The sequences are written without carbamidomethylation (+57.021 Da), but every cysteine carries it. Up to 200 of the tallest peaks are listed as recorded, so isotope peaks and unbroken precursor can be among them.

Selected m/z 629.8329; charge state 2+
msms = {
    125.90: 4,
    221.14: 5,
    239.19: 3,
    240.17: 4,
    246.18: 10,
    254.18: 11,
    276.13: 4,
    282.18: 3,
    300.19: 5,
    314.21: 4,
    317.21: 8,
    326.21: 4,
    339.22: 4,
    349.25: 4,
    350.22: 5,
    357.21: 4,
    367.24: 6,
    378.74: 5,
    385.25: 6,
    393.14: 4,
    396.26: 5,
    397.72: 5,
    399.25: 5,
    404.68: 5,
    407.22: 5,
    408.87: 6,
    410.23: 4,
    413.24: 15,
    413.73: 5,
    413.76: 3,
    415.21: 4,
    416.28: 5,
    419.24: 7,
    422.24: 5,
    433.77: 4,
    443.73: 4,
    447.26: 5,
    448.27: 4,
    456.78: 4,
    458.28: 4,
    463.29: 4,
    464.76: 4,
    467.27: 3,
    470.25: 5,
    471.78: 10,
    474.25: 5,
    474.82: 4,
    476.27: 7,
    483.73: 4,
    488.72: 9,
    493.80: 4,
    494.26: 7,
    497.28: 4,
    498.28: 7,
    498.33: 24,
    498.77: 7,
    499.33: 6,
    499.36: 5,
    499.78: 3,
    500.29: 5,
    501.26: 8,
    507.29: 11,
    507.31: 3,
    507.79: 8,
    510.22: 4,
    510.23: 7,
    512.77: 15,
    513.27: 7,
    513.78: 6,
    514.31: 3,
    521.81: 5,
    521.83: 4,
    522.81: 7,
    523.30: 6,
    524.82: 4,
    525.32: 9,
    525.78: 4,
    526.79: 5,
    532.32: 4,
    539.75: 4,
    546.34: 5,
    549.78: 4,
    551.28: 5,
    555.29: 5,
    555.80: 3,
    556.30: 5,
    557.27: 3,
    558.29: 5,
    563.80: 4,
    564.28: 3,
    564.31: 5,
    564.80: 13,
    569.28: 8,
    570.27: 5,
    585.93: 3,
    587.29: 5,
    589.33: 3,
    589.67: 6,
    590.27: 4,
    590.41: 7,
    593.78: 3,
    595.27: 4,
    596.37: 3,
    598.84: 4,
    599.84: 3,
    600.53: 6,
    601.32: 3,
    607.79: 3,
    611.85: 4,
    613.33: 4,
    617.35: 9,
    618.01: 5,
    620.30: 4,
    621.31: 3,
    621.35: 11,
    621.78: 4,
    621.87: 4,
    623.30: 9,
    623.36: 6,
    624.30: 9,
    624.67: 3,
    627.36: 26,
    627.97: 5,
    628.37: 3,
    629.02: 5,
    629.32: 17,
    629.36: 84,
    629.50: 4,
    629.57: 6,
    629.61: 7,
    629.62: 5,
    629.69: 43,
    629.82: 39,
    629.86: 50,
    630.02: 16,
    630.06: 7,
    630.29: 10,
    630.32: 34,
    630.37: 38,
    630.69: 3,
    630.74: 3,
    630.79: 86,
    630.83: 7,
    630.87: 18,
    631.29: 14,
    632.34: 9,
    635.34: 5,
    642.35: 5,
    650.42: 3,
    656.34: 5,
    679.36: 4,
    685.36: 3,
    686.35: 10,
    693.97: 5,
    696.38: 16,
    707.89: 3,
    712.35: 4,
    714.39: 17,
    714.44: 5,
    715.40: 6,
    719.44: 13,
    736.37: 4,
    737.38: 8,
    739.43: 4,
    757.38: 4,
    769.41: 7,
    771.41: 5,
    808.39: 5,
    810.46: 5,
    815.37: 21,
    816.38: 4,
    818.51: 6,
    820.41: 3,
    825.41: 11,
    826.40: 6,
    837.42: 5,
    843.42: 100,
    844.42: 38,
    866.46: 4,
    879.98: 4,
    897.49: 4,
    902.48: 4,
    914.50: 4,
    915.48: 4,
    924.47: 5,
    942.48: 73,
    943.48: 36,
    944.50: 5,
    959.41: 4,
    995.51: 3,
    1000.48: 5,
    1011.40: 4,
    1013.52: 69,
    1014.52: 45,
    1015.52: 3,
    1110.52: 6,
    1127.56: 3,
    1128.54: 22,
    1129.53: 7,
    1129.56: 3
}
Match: KQQIESEVANL, probability 99%
PTMs: none; Elemental formula: C53H91N15O20; Theoretical neutral mass: 1257.6565 Da; Error: -4.2 ppm; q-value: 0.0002; From protein: COP9 signalosome complex subunit 7a (COPS7A, Q9UBW8); Organism: Homo sapiens; Precursor neutral mass: 1257.651 Da; Order taken from the database: K1-Q3
Assignments: 246.18 = y2; 317.21 = y3; 416.28 = y4; 632.34 = y6; 385.25 = b3; 498.33 = b4; 627.36 = b5; 714.39 = b6; 843.42 = b7; 942.48 = b8; 471.78 = b8^2; 1013.52 = b9; 507.29 = b9^2; 1127.56 = b10; 239.19 = b2-H2O; 240.17 = b2-NH3; 367.24 = b3-H2O; 696.38 = b6-H2O; 825.41 = b7-H2O; 924.47 = b8-H2O; 995.51 = b9-H2O; 1110.52 = b10-NH3; 357.21 = a3; 686.35 = a6; 844.42 = b7 13C; 943.48 = b8 13C; 1014.52 = b9 13C

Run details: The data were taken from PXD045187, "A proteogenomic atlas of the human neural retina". This one is from Homo sapiens. Proteogenomic atlas of the healthy human neural retina, combining long-read RNA sequencing, whole-genome sequencing and shotgun proteomics to find novel transcript and protein isoforms. Neural retina from three donors without visual impairment was digested with several proteases to maximise coverage and searched against a custom database of predicted novel open reading frames. Conditions of this sample: material: neural retina; clinical group: healthy (no visual impairment). The protein sample was treated with chymotrypsin for digestion. Spectra from timsTOF Pro 2. Fragment tolerance: 0.5 m/z.